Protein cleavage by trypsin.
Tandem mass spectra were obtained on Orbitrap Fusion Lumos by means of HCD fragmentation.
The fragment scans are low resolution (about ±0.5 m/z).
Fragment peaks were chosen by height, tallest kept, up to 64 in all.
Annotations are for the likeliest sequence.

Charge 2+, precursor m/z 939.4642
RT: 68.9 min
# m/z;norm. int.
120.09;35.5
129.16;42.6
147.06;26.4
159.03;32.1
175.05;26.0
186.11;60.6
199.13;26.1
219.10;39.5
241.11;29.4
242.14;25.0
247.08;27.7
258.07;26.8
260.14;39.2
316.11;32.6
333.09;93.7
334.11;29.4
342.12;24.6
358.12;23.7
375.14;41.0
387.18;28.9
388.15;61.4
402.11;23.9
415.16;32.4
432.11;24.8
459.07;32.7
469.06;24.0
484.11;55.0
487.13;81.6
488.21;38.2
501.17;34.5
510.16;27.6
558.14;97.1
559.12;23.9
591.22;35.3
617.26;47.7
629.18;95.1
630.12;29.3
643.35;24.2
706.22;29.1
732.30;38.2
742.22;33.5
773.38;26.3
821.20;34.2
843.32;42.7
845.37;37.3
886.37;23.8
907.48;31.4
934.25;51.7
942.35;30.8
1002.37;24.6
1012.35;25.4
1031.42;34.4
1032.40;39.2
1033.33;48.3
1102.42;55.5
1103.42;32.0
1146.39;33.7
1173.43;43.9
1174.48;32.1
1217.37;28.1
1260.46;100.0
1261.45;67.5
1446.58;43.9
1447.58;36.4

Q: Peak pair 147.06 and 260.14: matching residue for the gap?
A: The gap comes to 113.08. The residue that fits is leucine or isoleucine (L/I), residue mass 113.08.

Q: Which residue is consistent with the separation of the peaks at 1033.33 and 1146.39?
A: Difference 113.06, in line with leucine or isoleucine (L/I) (residue mass 113.08).

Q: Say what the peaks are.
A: y1 at 147.06, b2 at 186.11, y2 at 260.14, b3 at 333.09, y3-NH3 at 358.12, y3 at 375.14, b4 at 432.11, b5-H2O at 501.17, y5 at 617.26, y6 at 732.30, y14^2 at 773.38, y7 at 845.37, y8 at 1031.42, b10 at 1033.33, y9 at 1102.42, y9 iso1 at 1103.42, b11 at 1146.39, y10 at 1173.43, y10 iso1 at 1174.48, y11 at 1260.46, y13 at 1446.58, y13 iso1 at 1447.58

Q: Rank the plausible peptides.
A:
1. GQM[Oxidation]VSVSAAE[Carbamidomethyl]LDELDLK (confidence 90%)

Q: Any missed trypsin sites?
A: Count: 0.

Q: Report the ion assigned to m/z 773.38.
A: The peak at m/z 773.38 is the ion y14^2, which here means the last 14 residues (VSVSAAELDELDLK), charge 2+.

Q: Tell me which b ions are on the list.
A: b2, b3, b4, b10 and b11.